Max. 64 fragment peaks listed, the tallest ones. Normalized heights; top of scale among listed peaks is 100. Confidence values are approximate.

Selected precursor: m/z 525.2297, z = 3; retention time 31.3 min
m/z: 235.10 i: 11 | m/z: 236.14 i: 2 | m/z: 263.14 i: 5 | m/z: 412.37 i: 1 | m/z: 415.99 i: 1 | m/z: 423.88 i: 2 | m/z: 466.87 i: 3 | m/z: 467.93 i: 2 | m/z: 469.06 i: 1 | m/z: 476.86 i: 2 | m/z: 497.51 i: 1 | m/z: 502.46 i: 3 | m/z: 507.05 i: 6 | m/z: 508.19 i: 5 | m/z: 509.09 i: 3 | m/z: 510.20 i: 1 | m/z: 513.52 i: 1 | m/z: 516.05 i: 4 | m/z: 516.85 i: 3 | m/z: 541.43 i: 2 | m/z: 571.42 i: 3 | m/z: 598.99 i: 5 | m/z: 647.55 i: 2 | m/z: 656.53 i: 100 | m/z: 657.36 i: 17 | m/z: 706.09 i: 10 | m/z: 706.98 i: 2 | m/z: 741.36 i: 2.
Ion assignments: {"571.42": "y5", "598.99": "y10++", "656.53": "y11++ +D", "706.09": "y12++ +V", "263.14": "b2 +YV", "502.46": "b8++", "235.10": "a2"}
Proposed sequence: YVDDEEHDPDALR - 0.99
Monoisotopic mass: 1572.6692 Da; Error: -1.2 ppm; Share of listed intensity explained: 69%; Bond coverage: 4 of 12; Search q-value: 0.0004; Protein: Sulfate permease, SulP family (SAMN02745229_03108, A0A1M6BAC1); Position in protein: 426-438; Measured neutral mass: 1572.667 Da; Stretches of unproven order: D4-D8, P9-R13

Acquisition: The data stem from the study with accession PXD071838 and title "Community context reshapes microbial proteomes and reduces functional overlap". Seven gut bacterial species were grown in YCFA medium with wheat straw fiber or fructose as single cultures, pairwise cultures and four-member consortia to test how community partners reshape each species' proteome. Cell pellets and culture supernatants were profiled by GeLC-MS/MS or fractionated shotgun proteomics. The proteins had been digested by trypsin. Fragmentation mode: CID. Low-resolution MS/MS; allow 0.5 m/z on fragment masses.